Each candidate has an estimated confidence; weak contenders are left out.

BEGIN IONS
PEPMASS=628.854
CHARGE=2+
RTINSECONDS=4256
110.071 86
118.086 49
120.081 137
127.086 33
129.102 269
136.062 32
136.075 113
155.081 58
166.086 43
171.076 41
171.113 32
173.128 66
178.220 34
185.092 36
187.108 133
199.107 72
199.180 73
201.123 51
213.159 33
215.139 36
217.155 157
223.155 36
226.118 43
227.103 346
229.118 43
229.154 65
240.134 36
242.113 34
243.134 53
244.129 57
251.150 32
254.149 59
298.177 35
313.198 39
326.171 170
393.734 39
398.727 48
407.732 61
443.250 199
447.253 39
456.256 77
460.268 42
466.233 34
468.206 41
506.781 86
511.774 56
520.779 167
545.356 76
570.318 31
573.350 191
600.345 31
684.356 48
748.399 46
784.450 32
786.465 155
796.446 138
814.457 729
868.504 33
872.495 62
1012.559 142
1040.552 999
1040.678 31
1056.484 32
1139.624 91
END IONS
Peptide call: GVRFIGPSPEVV (prob. 99%)
Calculated mass: 1255.6925 Da | Matched intensity: 76% | Organism: Homo sapiens | Measured neutral mass: 1255.693 Da
Labelled peaks: 118.086 is y1, 120.081 is imm. F, 127.086 is int. GP-CO, 129.102 is a2, 155.081 is int. GP, 171.113 is int. IG, 185.092 is int. PS, 199.107 is int. PE-CO, 201.123 is int. EV-CO, 217.155 is y2, 227.103 is int. PE, 229.118 is int. EV, 242.113 is int. GPS, 313.198 is b3, 326.171 is int. PEV, 398.727 is b8-H2O++, 407.732 is b8++, 443.250 is y4, 447.253 is b9-H2O++, 456.256 is b9++, 460.268 is b4, 511.774 is b10-H2O++, 520.779 is b10++, 545.356 is a5, 570.318 is b11++, 573.350 is b5, 600.345 is y11++, 684.356 is y7, 786.465 is a8, 796.446 is b8-H2O, 814.457 is b8, 1012.559 is a10, 1040.552 is b10, 1139.624 is b11

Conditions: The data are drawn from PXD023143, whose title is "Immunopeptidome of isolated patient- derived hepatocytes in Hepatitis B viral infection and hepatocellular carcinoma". Derived from Homo sapiens. Experimental condition: extract: HLA-I bound peptides (immunoprecipitation). No protease was used to prepare these peptides. Fragmentation by HCD; spectra measured on Orbitrap Fusion Lumos.